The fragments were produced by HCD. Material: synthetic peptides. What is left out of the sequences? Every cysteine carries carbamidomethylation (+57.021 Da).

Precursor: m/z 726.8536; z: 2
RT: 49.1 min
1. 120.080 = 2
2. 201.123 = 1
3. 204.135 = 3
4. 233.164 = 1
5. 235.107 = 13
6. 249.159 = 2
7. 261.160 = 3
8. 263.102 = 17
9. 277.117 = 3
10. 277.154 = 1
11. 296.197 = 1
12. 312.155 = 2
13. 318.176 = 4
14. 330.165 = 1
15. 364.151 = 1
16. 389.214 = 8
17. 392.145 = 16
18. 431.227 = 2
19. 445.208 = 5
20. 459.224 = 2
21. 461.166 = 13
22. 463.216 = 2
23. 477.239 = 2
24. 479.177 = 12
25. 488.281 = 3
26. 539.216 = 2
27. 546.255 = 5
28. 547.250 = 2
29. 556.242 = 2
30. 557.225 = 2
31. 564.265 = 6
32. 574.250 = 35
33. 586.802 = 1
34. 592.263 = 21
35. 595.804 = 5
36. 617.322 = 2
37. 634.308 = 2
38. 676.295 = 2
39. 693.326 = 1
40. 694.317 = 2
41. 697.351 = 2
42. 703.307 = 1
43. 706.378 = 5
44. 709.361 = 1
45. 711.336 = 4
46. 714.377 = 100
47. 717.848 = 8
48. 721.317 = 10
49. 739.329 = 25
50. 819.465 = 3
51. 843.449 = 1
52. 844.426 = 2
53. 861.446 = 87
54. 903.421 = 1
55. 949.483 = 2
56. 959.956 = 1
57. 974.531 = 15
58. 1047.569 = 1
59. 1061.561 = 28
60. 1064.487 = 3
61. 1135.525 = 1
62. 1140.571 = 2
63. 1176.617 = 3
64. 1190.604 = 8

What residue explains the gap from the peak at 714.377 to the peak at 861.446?
Observed 147.069, residue mass 147.068, matched to phenylalanine (F).

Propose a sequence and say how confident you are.
DFESLFPEVANGK
Probability correct: 99%

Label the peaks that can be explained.
204.135 is y2, 318.176 is y3, 389.214 is y4, 488.281 is y5, 617.322 is y6, 714.377 is y7, 861.446 is y8, 431.227 is y8^2, 974.531 is y9, 1061.561 is y10, 1190.604 is y11, 595.804 is y11^2, 263.102 is b2, 392.145 is b3, 479.177 is b4, 592.263 is b5, 739.329 is b6, 1064.487 is b9, 1135.525 is b10, 697.351 is y7-NH3, 844.426 is y8-NH3, 586.802 is y11-H2O^2, 461.166 is b4-H2O, 574.250 is b5-H2O, 721.317 is b6-H2O, 235.107 is a2, 364.151 is a3, 564.265 is a5, 711.336 is a6, 717.848 is p-H2O^2, 201.123 is int. SL, 233.164 is int. LF-CO, 261.160 is int. LF, 277.117 is int. FE, 312.155 is int. ESL-H2O, 330.165 is int. ESL, 120.080 is imm(F)

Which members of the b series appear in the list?
b2, b3, b4, b5, b6, b9 and b10.